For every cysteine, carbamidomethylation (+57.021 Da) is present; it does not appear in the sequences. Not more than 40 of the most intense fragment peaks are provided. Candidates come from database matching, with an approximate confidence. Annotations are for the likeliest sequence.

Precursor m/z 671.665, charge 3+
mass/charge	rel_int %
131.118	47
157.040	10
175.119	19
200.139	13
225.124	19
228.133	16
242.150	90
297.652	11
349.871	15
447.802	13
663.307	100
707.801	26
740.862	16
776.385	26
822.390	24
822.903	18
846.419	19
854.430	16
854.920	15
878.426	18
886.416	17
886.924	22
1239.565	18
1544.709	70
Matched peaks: y1+ +R = 175.119 | y6+ = 663.307 | y7+ +I = 776.385 | y13+ = 1544.709 | y14++ +V = 822.390 | y15++ +Q = 886.416 | b2+ +LQ = 242.150 | y11-CH4SO+ = 1239.565 | y12-NH3++ = 707.801 | b2-NH3+ = 225.124 | QV-CO internal = 200.139 | QV internal = 228.133 | y15++ isotope = 886.924
Matches:
- LQQVLQM[+15.9949]ENHISSQADR [highly likely]
Modified residues: oxidation on M7
Formula: C82H137N27O30S
Theoretical neutral mass: 2011.9745 Da
Matched intensity: 70%
Bonds covered: 6 of 16

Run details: Species listed for the study: Spodoptera frugiperda and Trichoplusia ni. Experimental condition: strain: High Five; material: cells; extract: tryptic peptides, high pH reversed-phase prefractionated; method: MaxQuant Andromeda peak list, HCD FTMS. Proteins were proteolysed with trypsin. Multiply charged fragments may be listed at their singly charged m/z, since the data were charge-deconvoluted.